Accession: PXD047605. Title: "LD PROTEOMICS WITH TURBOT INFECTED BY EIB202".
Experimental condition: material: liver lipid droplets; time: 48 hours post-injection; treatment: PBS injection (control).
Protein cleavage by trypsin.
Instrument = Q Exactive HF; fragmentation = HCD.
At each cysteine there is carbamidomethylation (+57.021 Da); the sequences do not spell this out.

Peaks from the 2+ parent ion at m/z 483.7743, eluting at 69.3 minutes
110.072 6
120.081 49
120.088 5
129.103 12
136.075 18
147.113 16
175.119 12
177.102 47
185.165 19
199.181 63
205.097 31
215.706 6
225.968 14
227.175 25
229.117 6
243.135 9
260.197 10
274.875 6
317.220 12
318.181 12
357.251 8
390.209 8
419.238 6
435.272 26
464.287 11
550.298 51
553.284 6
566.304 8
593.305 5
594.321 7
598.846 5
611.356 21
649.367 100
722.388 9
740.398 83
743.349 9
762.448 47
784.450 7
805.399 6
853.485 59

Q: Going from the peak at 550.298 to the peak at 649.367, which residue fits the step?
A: Difference 99.069, in line with valine (V) (residue mass 99.068).

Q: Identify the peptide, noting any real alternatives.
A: GFIVDLFR (99%)

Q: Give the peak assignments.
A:
imm F: 120.081
y1: 175.119
a2: 177.102
b2: 205.097
internal DL: 229.117
b3: 318.181
y3: 435.272
y4: 550.298
y5: 649.367
y6: 762.448

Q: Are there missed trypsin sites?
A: Zero missed sites.

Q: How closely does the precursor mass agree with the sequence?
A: Using the theoretical m/z of 483.7740, one obtains an error of +0.6 ppm.

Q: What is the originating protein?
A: Aminopeptidase (erap1b, A0A8D3A9D9), residues 716 to 723 (other genes whose proteins hold it: 2).

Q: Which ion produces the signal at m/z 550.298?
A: For m/z 550.298, the assignment is y4: the last 4 residues (DLFR), charge 1+.